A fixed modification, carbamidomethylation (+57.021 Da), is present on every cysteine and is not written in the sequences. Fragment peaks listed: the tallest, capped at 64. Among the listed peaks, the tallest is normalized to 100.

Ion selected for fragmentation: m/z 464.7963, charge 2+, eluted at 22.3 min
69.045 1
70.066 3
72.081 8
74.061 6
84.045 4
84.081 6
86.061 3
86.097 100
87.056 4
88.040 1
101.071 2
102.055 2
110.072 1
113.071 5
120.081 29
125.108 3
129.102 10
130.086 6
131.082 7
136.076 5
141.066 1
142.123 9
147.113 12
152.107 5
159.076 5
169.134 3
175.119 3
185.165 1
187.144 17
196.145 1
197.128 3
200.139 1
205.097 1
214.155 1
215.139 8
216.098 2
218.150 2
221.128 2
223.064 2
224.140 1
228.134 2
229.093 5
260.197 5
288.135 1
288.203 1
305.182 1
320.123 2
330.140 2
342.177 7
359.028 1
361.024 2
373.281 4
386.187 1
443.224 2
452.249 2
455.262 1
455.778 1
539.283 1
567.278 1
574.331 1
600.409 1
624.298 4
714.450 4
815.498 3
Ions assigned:
mz,ion
147.113,y1
260.197,y2
373.281,y3
600.409,y5
714.450,y6
815.498,y7
215.139,b2
443.224,b4
129.102,y1-H2O
130.086,y1-NH3
197.128,b2-H2O
539.283,b5-NH3
187.144,a2
200.139,internal NI-CO
216.098,internal TN
228.134,internal NI
229.093,internal NN
330.140,internal TNN
342.177,internal NNI
455.262,internal NNII
74.061,imm T
84.081,imm K-NH3
86.097,imm L/I
87.056,imm N
Best match: LTNNIILK
Probability correct: 99%
Calculated monoisotopic mass: 927.5753 Da
Explained intensity: 62%
Bond coverage: 7 of 7
Protein: DUF1456 domain-containing protein (VSAL_I1323, B6EKC4)
Probable second peptide in the scan: GTFGDFSAK (2+), giving b2 159.076, y2 218.150, y3 305.182, y4 452.249, y5 567.278, y6 624.298

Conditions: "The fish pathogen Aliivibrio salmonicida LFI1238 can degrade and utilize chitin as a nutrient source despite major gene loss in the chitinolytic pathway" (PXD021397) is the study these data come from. Sample from Aliivibrio salmonicida LFI1238. Experimental condition: strain: LFI1238; medium: minimal medium with 1% beta-chitin as sole carbon source; time: mid-exponential phase. Digestion protease: trypsin. Peptides were fragmented with HCD and the spectra were recorded on Q Exactive.